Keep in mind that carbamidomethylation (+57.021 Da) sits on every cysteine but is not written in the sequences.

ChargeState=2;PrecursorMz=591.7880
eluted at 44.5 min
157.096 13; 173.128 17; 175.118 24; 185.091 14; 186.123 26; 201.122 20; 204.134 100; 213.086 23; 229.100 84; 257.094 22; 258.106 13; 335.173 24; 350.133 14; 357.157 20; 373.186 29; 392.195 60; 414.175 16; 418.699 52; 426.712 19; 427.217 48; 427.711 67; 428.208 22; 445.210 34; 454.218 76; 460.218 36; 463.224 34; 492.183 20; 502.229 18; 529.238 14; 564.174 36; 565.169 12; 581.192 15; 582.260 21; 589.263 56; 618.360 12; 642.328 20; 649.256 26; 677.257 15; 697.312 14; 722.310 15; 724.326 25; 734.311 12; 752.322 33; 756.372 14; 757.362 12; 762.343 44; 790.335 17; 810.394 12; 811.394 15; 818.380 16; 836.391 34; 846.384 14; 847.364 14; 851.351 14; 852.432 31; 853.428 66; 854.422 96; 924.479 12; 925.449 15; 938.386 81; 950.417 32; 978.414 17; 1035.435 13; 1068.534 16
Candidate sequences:
- SPFQEYADIL | likely
Identified fragments:
ion	m/z
a2	157.10
b2	185.09
b4	460.22
b5	589.26
a6	724.33
b6-H2O	734.31
b6	752.32
b8	938.39

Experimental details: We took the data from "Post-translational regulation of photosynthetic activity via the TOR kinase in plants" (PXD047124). The sample material stems from Nicotiana benthamiana. Sample conditions: material: leaf; treatment: AZD-8055 (TOR inhibitor); dose: 10 µM. The enzyme used for digestion was trypsin. The mass spectrometer used was Q Exactive, with HCD as the fragmentation method.